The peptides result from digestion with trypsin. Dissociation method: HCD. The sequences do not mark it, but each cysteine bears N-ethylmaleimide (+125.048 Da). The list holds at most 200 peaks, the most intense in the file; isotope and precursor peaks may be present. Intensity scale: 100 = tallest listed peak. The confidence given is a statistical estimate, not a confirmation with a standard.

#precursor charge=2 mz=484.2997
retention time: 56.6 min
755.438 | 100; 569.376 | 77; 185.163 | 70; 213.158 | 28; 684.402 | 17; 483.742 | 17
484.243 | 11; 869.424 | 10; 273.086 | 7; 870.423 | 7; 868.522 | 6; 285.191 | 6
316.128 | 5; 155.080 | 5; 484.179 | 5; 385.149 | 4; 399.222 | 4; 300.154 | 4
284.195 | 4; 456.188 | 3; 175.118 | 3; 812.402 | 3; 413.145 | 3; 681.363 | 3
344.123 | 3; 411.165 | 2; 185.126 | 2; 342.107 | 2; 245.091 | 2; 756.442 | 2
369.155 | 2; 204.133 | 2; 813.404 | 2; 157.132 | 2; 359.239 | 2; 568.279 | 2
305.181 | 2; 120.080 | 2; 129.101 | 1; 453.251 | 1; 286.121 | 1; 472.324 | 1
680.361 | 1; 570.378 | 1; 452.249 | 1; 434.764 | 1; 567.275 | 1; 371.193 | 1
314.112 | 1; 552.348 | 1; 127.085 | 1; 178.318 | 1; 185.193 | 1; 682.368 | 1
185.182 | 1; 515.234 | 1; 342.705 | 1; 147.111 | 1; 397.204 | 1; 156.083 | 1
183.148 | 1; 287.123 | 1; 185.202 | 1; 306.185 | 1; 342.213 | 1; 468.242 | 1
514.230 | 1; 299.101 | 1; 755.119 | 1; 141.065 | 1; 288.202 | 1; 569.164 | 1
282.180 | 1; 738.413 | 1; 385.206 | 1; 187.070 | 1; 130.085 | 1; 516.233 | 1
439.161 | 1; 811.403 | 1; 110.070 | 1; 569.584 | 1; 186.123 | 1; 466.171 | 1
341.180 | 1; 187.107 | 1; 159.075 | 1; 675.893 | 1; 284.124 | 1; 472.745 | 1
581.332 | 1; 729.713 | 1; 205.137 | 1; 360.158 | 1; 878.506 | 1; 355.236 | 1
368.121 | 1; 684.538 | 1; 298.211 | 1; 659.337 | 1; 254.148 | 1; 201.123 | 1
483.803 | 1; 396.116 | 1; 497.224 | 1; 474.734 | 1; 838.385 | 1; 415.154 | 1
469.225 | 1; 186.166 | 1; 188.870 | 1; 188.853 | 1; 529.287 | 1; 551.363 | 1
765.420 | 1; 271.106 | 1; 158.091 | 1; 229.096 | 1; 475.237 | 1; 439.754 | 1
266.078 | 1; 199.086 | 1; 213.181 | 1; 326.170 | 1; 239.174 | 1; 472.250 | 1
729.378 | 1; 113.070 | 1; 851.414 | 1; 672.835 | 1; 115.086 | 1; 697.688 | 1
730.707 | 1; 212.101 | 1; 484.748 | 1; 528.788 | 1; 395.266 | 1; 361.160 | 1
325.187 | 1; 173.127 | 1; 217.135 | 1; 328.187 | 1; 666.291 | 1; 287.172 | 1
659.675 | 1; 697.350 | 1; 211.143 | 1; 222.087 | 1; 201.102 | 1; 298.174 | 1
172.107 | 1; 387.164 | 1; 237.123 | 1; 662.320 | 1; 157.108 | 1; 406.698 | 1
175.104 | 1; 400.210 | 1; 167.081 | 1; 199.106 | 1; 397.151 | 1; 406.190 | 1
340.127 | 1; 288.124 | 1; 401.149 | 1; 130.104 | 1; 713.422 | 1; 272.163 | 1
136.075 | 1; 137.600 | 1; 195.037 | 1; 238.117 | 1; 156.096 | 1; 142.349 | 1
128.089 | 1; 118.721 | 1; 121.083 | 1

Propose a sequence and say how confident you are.
  VIADPIALR: secure, 99%

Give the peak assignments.
- y7, 755.438
- y5, 569.376
- a2, 185.163
- b2, 213.158
- y6, 684.402
- y8, 868.522
- y5^2, 285.191
- b4, 399.222
- internal IAD, 300.154
- b3, 284.195
- y1, 175.118
- internal IA, 185.126
- y7 isotope, 756.442
- internal IA-28, 157.132
- y3, 359.239
- y4, 472.324
- y5 isotope, 570.378
- y8^2, 434.764
- y5-17, 552.348
- y6^2, 342.705
- internal IADP, 397.204
- internal PI-28, 183.148
- y3-17, 342.213
- y2, 288.202
- internal PIA, 282.180
- y7-17, 738.413
- internal AD, 187.070
- internal AD-28, 159.075
- internal ADP, 284.124
- internal IAL, 298.211
- y1-17, 158.091
- internal DPI, 326.170
- internal PIAL, 395.266
- internal PI, 211.143
- y1-18, 157.108

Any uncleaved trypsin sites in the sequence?
No missed sites.